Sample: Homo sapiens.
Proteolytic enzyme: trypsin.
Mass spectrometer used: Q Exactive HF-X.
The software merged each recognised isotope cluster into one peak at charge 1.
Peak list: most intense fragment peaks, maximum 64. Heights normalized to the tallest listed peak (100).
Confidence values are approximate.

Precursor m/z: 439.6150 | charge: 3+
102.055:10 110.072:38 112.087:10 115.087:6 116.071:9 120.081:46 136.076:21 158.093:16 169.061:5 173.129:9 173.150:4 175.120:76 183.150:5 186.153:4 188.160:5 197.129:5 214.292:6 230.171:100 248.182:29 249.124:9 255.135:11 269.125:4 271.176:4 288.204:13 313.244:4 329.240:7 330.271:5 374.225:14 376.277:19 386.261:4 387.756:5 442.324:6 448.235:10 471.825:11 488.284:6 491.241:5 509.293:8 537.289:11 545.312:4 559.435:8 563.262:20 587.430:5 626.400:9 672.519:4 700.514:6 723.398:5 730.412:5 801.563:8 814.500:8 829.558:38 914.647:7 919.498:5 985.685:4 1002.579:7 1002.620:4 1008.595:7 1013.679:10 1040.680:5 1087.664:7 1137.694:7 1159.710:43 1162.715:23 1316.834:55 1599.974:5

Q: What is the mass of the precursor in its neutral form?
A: With 1.00728 as the proton mass, (m/z − 1.00728) × 3 = 1315.823 Da.

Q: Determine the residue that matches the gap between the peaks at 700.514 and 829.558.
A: The separation is 129.044, consistent with glutamate (E) at residue mass 129.043.

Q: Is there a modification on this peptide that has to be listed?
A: Yes, specifically a TMT 6/10/11-plex tag on the N-terminus and a TMT 6/10/11-plex tag on K1.

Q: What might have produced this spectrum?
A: (tmt)-K(tmt)LELAER
Estimated probability: 0.95
Next best: none close

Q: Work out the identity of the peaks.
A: y1 175.120, y4 488.284, y6 730.412, b1 587.430, b2 700.514, b3 829.558, b4²⁺ 471.825, b5 1013.679, y1-NH3 158.093, a1 559.435, a2 672.519, a3 801.563, a5 985.685, precursor 1316.834, E immonium 102.055, R-NH3 immonium 112.087, tag ion 230.171